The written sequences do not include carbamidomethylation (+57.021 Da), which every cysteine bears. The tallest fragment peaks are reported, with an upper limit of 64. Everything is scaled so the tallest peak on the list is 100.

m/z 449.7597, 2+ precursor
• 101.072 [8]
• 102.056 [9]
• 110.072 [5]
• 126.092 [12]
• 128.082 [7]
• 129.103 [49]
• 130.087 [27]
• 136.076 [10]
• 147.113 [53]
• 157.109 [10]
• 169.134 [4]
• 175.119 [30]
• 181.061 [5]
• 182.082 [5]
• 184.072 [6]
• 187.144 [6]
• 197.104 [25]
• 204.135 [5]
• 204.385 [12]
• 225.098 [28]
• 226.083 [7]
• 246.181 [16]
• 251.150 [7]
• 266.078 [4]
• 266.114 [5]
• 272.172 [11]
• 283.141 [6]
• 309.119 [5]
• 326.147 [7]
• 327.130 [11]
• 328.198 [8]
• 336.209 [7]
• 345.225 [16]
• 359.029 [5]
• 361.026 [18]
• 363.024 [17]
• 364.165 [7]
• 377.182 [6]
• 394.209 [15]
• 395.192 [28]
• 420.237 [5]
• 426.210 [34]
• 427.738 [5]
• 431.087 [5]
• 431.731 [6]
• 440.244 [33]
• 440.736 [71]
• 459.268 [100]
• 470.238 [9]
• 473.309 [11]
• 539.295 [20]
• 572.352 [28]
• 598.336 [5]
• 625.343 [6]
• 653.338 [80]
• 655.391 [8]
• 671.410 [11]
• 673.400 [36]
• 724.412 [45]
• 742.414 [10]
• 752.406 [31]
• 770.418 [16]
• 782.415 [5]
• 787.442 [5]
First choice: RPGDLNVK [very strong, 99%]
Mods: none; Molecular formula: C38H67N13O12; Precursor error: +1.8 ppm; Backbone bonds with an ion: 5 of 7; Protein: SWI/SNF-related matrix-associated actin-dependent regulator of chromatin subfamily D member 2 (SMARCD2, Q92925); Protein positions: 290-297; Organism: Homo sapiens; Measured neutral mass: 897.505 Da
Peak labels:
  129.10 y1-H2O
  130.09 y1-NH3
  147.11 y1
  246.18 y2
  426.21 b4
  473.31 y4
  539.30 b5
  625.34 a6
  653.34 b6
  724.41 a7
  742.41 y7
  752.41 b7

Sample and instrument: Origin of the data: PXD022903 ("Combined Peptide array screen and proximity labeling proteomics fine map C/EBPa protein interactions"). Species of origin: Homo sapiens. Sample conditions: strain: NB4; material: cells; extract: neutravidin pulldown of biotinylated proteins; method: BioID, label-free DDA, Q Exactive HF-X. The protease here was trypsin. For these spectra the fragmentation method was HCD.